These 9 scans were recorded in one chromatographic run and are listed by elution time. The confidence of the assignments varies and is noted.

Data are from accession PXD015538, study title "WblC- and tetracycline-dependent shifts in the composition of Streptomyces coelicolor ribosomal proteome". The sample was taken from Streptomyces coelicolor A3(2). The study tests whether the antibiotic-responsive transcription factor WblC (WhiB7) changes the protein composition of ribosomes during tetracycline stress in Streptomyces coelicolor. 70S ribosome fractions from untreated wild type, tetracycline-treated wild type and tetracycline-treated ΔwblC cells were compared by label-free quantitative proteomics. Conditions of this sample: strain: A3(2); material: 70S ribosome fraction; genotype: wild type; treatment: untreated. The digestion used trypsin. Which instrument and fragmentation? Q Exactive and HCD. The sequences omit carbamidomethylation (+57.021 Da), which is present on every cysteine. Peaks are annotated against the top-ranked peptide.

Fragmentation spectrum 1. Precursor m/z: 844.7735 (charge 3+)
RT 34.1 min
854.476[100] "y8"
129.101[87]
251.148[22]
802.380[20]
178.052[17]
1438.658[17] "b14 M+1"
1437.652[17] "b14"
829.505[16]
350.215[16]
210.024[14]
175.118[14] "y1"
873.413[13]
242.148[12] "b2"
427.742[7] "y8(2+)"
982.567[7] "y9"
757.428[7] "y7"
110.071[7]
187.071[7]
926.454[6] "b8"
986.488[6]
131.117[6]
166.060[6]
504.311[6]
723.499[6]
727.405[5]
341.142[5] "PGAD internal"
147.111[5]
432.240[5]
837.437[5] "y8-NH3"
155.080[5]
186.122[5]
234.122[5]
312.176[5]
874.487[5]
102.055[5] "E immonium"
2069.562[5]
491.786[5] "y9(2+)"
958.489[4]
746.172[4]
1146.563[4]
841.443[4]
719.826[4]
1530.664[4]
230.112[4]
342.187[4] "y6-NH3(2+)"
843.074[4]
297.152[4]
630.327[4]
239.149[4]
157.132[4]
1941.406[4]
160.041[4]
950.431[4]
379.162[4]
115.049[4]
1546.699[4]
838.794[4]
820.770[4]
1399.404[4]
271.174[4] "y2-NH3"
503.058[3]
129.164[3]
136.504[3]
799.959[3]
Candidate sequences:
* LQQGDRVENGPGADIKPGNNLALR	fairly confident, 90%

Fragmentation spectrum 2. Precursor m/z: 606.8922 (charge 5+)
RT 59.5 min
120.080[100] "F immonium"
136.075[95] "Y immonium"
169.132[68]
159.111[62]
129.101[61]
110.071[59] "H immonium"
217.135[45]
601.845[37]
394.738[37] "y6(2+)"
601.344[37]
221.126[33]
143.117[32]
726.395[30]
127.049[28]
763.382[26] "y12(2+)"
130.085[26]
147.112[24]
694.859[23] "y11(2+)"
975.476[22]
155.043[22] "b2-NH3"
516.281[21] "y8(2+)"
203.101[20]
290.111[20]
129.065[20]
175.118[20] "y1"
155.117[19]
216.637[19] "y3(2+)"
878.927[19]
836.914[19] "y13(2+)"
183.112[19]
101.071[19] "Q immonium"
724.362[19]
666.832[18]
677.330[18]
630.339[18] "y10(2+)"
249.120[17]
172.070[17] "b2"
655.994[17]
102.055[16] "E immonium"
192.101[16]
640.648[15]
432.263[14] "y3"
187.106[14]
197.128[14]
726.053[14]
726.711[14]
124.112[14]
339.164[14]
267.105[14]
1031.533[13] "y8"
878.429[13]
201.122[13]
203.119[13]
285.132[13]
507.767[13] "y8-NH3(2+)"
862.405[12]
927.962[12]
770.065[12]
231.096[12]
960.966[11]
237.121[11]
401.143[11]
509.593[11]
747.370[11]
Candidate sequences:
* GNYTFGLTEQVM(+15.99)FHEIDQDKIDRTR picked at isotope +1	fairly confident, 90%

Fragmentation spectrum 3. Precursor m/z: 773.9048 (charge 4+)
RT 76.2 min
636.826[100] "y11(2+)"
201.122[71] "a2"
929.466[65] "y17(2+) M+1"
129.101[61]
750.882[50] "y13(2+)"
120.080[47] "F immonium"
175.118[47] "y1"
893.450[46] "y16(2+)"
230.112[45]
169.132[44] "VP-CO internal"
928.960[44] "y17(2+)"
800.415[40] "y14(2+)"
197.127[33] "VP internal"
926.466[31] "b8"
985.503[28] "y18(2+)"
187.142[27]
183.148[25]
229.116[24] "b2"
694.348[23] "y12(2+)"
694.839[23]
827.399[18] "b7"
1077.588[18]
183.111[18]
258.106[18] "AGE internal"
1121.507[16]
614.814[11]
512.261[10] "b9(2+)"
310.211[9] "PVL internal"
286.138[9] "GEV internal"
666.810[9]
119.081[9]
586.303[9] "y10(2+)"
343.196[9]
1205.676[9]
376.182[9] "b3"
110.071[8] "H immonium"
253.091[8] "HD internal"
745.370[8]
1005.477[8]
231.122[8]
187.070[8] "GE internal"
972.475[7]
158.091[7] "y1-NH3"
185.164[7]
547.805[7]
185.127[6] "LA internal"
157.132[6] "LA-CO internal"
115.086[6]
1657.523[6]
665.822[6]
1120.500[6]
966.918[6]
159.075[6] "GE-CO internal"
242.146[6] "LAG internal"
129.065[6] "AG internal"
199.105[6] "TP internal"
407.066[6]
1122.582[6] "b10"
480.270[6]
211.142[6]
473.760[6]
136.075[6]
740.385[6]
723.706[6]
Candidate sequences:
* DLFAKHDVPVLAGEVIDTPEAAREITER picked at isotope +1	confident, 99%

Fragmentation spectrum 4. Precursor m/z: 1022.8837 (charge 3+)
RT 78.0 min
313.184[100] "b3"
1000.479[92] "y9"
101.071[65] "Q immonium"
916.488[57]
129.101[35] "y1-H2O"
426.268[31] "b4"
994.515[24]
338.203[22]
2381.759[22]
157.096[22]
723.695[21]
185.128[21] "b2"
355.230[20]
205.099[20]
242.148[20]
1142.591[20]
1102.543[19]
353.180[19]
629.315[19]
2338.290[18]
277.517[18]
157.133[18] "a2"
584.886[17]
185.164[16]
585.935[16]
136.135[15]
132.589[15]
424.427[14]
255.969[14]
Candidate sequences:
* ALQLLAANGIITLKDGAGTAATPSDITENPK picked at isotope +2	tentative, 40%
* ALQLLAAN(+0.98)GIITLKDGAGTAATPSDITENPK picked at isotope +1	doubtful, 15%
* none of these	tentative, 45%

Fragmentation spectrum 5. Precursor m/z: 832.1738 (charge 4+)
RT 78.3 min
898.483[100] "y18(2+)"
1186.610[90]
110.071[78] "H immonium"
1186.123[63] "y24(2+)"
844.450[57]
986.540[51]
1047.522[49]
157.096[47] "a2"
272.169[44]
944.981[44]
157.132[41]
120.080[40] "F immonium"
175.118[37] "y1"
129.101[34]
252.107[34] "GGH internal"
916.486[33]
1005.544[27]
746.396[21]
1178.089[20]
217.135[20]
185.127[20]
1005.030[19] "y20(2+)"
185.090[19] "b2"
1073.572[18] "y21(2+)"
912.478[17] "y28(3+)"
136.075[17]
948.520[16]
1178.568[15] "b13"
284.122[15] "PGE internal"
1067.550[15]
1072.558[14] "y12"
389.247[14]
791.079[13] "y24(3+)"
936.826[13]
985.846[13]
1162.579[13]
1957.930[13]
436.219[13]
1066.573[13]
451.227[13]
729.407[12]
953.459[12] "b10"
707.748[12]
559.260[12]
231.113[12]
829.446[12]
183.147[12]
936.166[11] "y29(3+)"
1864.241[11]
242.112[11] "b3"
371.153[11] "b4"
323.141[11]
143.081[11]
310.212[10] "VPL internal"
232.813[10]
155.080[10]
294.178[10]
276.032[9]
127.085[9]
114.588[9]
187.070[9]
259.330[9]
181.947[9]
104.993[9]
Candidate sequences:
* SPGEFAGGHLPGAHNVPLERLDEAAGTLAAAAAR picked at isotope +2	fairly confident, 90%

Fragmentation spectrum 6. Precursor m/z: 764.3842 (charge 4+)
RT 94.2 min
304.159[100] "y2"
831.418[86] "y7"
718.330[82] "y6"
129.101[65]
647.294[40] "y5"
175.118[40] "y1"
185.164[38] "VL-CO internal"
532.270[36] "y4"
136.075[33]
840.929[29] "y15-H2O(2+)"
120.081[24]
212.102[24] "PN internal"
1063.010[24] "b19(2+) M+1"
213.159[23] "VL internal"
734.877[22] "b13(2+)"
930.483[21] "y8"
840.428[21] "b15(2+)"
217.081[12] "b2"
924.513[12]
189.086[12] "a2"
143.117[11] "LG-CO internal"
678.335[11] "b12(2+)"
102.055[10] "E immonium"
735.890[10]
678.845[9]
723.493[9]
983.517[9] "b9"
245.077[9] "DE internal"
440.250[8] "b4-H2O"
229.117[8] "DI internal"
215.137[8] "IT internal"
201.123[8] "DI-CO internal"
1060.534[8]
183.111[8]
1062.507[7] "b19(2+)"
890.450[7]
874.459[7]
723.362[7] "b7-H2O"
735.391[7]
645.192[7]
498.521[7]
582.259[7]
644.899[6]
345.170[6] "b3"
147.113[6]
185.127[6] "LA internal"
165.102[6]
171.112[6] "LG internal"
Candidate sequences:
* DTKLGPEEITRDIPNVSEEVLADLDER picked at isotope +1	leaning, 80%
* DTKLGPEEITRDIPN(+0.98)VSEEVLADLDER	doubtful, 20%

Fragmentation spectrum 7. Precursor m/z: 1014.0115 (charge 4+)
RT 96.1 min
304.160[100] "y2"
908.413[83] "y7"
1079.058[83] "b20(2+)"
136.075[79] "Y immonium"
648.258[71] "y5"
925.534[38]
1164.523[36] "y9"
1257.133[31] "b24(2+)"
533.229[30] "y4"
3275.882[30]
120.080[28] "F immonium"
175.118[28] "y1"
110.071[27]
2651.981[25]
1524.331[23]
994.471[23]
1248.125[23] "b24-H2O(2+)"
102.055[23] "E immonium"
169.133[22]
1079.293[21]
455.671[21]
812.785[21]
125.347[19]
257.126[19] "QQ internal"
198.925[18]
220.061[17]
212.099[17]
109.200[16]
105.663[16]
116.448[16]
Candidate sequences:
* STSELVVGRNPVYEALREGVPASTLYVQQFIDNDER picked at isotope +1	tentative, 60%
* none of these	tentative, 40%

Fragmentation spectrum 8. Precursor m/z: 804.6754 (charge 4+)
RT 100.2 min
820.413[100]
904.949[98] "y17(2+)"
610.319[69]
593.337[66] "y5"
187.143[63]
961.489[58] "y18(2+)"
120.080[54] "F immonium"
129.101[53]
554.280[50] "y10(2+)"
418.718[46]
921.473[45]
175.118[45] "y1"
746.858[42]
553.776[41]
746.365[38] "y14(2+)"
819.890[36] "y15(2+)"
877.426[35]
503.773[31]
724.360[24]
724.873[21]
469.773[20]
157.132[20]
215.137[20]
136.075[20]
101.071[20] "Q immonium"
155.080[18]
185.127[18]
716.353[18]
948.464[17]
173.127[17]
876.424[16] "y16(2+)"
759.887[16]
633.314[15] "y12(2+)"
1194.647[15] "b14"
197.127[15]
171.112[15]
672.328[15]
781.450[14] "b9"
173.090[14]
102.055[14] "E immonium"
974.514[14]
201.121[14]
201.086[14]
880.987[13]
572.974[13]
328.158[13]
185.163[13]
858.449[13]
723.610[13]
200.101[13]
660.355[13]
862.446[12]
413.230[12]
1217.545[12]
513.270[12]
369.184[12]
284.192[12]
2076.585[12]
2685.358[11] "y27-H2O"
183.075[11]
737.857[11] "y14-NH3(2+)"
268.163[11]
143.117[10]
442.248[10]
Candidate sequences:
* AAIGQALGVLADGGVLGIFPEGTRGEGDFASLR picked at isotope +1	fairly confident, 90%

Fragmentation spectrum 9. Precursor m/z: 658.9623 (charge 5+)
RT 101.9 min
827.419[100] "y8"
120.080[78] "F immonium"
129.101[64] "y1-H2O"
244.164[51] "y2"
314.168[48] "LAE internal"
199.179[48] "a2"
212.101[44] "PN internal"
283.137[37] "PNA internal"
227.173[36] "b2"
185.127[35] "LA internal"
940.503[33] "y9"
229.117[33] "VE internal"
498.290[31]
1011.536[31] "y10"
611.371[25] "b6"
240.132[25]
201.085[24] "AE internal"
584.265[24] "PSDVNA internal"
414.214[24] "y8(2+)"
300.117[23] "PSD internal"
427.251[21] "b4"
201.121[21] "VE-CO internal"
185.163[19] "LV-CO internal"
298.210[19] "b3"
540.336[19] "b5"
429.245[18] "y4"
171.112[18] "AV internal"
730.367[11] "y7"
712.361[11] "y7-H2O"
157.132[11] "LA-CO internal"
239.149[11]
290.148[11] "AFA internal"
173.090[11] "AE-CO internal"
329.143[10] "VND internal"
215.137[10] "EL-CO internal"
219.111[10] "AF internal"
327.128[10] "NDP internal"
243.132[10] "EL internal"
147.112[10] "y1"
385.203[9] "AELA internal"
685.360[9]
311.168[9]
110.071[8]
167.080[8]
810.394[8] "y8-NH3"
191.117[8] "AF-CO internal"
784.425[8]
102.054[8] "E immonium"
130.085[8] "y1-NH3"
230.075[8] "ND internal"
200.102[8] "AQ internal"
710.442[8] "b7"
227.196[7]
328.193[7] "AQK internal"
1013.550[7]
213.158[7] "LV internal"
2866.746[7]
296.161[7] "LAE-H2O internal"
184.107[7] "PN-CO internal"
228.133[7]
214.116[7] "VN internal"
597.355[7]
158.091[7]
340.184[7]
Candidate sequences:
* ILAELAVNDPNAFAALVEVAQKALPSDVNAPK picked at isotope +2	fairly confident, 85%
* none of these	doubtful, 15%